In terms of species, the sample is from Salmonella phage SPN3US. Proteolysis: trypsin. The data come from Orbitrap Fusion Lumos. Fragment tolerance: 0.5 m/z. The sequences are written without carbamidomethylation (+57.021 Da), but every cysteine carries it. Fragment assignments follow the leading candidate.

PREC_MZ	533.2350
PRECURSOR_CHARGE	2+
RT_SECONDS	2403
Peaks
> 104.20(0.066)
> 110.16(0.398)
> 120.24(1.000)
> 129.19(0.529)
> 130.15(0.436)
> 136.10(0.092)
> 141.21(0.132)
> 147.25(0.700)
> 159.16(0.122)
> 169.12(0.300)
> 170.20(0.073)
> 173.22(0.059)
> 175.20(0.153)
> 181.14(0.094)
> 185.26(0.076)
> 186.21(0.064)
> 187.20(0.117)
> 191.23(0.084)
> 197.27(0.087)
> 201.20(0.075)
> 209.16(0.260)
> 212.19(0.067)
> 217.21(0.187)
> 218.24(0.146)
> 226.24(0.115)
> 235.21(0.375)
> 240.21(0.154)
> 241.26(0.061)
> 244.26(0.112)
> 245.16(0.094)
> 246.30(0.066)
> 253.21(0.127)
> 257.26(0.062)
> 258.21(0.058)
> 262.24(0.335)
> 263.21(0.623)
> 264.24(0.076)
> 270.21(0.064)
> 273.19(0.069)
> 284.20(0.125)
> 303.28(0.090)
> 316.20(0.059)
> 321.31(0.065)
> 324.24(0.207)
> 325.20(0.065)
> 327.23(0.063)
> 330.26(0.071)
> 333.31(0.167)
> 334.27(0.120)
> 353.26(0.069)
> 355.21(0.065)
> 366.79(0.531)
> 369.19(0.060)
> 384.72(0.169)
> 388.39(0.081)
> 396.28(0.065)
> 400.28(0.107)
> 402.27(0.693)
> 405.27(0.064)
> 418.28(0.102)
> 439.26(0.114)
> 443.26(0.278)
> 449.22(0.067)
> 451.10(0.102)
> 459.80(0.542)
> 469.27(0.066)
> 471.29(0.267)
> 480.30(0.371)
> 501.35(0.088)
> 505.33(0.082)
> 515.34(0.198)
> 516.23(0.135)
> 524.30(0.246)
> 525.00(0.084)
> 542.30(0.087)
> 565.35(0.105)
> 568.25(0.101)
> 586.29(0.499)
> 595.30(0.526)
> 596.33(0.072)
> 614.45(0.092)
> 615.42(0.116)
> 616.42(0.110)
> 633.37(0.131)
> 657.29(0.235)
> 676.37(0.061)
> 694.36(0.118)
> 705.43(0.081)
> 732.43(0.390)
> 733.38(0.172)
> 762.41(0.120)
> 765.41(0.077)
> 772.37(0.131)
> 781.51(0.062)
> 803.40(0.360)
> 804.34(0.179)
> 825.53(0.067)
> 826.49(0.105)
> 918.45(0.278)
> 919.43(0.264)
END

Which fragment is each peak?
y1 147.25; y7^2 402.27; b2 263.21; y8^2 459.80; y6^2 366.79; y1-H2O 129.19; y5 595.30; b5 586.29; Imm-H 110.16; y6 732.43; a2 235.21; y4 480.30; y7 803.40; y2 262.24; y8 918.45; b4 471.29; parent-H2O^2 524.30; y3 333.31; b5-H2O 568.25; y5 isotope 596.33

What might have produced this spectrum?
FDAHDFADK (confident)

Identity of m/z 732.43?
m/z 732.43 is labelled y6, which refers to the last 6 residues (HDFADK), charge 1+.

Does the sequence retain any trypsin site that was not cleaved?
There are none.